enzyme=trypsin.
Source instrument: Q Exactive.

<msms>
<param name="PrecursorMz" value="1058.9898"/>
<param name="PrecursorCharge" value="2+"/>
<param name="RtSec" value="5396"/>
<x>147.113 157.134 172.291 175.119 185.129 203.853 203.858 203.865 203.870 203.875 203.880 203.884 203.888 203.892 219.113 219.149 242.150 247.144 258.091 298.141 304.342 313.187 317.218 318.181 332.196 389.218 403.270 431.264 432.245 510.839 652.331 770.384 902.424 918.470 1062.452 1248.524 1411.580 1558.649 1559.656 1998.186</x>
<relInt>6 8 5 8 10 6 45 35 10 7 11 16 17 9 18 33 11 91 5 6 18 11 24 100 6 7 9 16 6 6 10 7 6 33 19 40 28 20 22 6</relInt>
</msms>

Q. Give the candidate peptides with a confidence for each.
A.
1) VFALQFYGEC(+57.02)YSGYN(+0.98)GLK	confident

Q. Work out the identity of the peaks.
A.
  147.113 y1
  157.134 int(AL-CO)
  185.129 int(AL)
  219.113 int(FA)
  219.149 a2
  242.150 int(LQ)
  247.144 b2
  313.187 int(ALQ)
  317.218 y3
  318.181 b3
  332.196 int(FAL)
  389.218 int(LQF)
  403.270 a4
  431.264 b4
  432.245 y4
  652.331 y6
  902.424 y8
  1062.452 y9
  1248.524 y11
  1411.580 y12
  1558.649 y13
  1559.656 y13 M+1

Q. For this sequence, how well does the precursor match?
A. The error is +1.8 ppm relative to the theoretical m/z of 1058.9879.

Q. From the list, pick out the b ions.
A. b2, b3 and b4.

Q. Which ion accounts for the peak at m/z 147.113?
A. Ion: y1. m/z: 147.113. Corresponds to the last residue (K), charge 1+.